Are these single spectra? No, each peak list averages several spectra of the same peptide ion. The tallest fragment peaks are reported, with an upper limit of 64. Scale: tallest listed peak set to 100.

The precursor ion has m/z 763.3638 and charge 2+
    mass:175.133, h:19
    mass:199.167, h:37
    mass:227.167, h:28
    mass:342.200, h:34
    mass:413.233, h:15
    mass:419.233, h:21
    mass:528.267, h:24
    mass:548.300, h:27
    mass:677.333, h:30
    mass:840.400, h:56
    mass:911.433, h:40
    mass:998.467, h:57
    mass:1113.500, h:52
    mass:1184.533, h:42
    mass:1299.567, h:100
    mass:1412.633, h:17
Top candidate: LLDADSAYEELMR [confident]
Monoisotopic mass: 1524.7130 Da
Explained intensity: 91%
Taxon: Rattus norvegicus
What each peak is:
    mass:175.133, h:19, label:n/a
    mass:199.167, h:37, label:n/a
    mass:227.167, h:28, label:b2
    mass:342.200, h:34, label:b3
    mass:413.233, h:15, label:b4
    mass:419.233, h:21, label:y3
    mass:528.267, h:24, label:b5
    mass:548.300, h:27, label:y4
    mass:677.333, h:30, label:y5
    mass:840.400, h:56, label:y6
    mass:911.433, h:40, label:y7
    mass:998.467, h:57, label:y8
    mass:1113.500, h:52, label:y9
    mass:1184.533, h:42, label:y10
    mass:1299.567, h:100, label:y11
    mass:1412.633, h:17, label:y12

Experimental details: The sample under study is from Rattus norvegicus. Fragment ions were generated by CID.